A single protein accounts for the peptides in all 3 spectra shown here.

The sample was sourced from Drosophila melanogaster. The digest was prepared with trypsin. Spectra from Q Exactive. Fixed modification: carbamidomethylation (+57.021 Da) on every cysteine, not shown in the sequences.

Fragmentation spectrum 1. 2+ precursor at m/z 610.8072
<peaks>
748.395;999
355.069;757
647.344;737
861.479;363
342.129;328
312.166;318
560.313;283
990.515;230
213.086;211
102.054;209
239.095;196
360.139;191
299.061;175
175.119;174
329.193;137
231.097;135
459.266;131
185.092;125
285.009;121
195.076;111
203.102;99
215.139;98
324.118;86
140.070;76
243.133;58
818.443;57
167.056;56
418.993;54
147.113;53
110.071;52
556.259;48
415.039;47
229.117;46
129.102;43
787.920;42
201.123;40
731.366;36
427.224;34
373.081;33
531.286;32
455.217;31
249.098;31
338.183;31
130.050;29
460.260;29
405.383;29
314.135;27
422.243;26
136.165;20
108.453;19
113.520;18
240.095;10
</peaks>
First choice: ETELTSTGQVR (high)
Interpreted peaks:
102.054,a(1)
175.119,y(1)
203.102,a(2)
213.086,b(2)-18
215.139,internal LT
231.097,b(2)
243.133,internal EL
342.129,b(3)-18
360.139,b(3)
455.217,b(4)-18
459.266,y(4)
556.259,b(5)-18
560.313,y(5)
647.344,y(6)
731.366,y(7)-17
748.395,y(7)
861.479,y(8)
990.515,y(9)

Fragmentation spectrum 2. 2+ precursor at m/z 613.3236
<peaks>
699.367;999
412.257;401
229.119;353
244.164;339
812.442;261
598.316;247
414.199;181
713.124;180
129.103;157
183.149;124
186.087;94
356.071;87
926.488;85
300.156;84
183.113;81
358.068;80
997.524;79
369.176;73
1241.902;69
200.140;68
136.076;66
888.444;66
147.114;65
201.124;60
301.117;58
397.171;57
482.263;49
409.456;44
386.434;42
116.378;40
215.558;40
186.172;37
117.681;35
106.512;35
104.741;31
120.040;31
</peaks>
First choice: LDANITGEPAPK (high)
Interpreted peaks:
129.103,y(1)-18
147.114,y(1)
186.087,internal AN
201.124,a(2)
229.119,b(2)
244.164,y(2)
300.156,b(3)
397.171,b(4)-17
412.257,y(4)
414.199,b(4)
598.316,y(6)
699.367,y(7)
812.442,y(8)
926.488,y(9)
997.524,y(10)

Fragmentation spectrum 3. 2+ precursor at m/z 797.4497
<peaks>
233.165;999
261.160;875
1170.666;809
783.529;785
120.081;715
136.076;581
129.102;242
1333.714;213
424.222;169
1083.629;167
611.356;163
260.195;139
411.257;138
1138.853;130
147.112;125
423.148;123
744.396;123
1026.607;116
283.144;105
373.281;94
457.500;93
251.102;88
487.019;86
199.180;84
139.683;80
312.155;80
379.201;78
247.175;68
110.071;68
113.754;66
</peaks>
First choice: IFYSGDQPLTVILK (high)
Interpreted peaks:
120.081,immonium F
129.102,y(1)-18
136.076,immonium Y
147.112,y(1)
233.165,a(2)
251.102,internal YS
260.195,y(2)
261.160,b(2)
373.281,y(3)
411.257,internal PLTV
423.148,internal YSGD
424.222,b(3)
783.529,y(7)
1026.607,y(9)
1083.629,y(10)
1170.666,y(11)
1333.714,y(12)

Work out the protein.
Bent, isoform F (bt, D1YSG0).